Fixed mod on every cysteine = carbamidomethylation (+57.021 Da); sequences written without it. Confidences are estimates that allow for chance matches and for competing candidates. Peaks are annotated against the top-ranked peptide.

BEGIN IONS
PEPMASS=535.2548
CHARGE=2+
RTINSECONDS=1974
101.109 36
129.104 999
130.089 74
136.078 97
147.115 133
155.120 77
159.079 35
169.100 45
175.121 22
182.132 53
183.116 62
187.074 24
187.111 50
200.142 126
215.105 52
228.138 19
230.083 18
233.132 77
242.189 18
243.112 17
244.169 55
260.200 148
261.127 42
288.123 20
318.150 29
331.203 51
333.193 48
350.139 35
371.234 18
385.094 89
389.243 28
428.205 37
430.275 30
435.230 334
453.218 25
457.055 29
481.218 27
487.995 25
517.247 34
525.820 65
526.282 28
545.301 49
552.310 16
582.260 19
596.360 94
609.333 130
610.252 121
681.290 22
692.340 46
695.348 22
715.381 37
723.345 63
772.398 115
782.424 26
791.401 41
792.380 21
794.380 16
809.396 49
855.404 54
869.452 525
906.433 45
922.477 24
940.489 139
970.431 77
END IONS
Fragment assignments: 101.109: imm(K); 129.104: y1-H2O; 130.089: y1-NH3; 136.078: imm(Y); 147.115: y1; 187.111: a2; 215.105: b2; 244.169: y2; 331.203: y3; 428.205: y7^2; 430.275: y4; 545.301: y5; 692.340: y6; 791.401: y7-CH4SO; 855.404: y7; 906.433: y8-CH4SO; 970.431: y8
Best match: VDYM[Oxidation]DVSPK (99%)
Modified residues: oxidation on M4
Elemental formula: C46H72N10O17S
Monoisotopic mass: 1068.4798 Da
Precursor error: +14.3 ppm
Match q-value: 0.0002
Likely also present: KAPYGYEIK/2 at m/z 534.80, with 200.142: b2; 260.200: y2; 389.243: y3; 552.310: y4; 609.333: y5; 772.398: y6; 809.396: b7; 869.452: y7; 922.477: b8; 940.489: y8

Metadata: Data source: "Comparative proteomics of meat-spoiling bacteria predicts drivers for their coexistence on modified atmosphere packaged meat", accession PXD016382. The sample: material: bacterial cells; medium: meat simulation medium; time: exponential growth phase. Digest: trypsin. Fragmentation was carried out by HCD, with Q Exactive HF-X as the instrument.